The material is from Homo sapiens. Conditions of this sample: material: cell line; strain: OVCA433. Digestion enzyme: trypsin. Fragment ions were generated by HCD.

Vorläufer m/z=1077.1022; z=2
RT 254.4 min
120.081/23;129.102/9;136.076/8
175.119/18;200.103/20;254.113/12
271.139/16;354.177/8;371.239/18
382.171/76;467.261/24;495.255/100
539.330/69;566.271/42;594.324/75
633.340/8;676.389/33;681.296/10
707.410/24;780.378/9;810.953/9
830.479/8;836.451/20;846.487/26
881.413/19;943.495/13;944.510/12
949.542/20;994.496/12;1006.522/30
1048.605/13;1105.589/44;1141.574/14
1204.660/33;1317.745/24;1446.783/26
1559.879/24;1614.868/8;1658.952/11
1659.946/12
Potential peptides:
* (pyro)-QAAQIVLELVVC(cam)GLHPAPVR, near certain, 99%
Modifications: cyclisation to pyroglutamate on the N-terminus and carbamidomethylation on C12
Elemental formula: C97H161N27O26S
Calculated mass: 2152.1827 Da
Mass error: +3.3 ppm
Explained intensity: 80%
Protein's organism: Homo sapiens
Order not shown by the fragments: Q1-A3, G13-L14, P16-A17, P18-V19
What each peak is:
| m/z | ion |
|---|---|
| 175.12 | y1 +R |
| 371.24 | y3 +PV |
| 539.33 | y5 +PA |
| 676.39 | y6 +H |
| 846.49 | y8 +GL |
| 1006.52 | y9 +C(cam) |
| 1105.59 | y10 +V |
| 1204.66 | y11 +V |
| 1317.75 | y12 +L |
| 1446.78 | y13 +E |
| 1559.88 | y14 +L |
| 1658.95 | y15 +V |
| 254.11 | b3 +(pyro)-QAA |
| 382.17 | b4 +Q |
| 495.26 | b5 +I |
| 594.32 | b6 +V |
| 707.41 | b7 +L |
| 836.45 | b8 +E |
| 949.54 | b9 +L |
| 1048.61 | b10 +V |
| 1614.87 | b15 |
| 354.18 | a4 |
| 467.26 | a5 |
| 200.10 | int(AQ) |
| 271.14 | int(AAQ) |
| 1659.95 | y15 13C |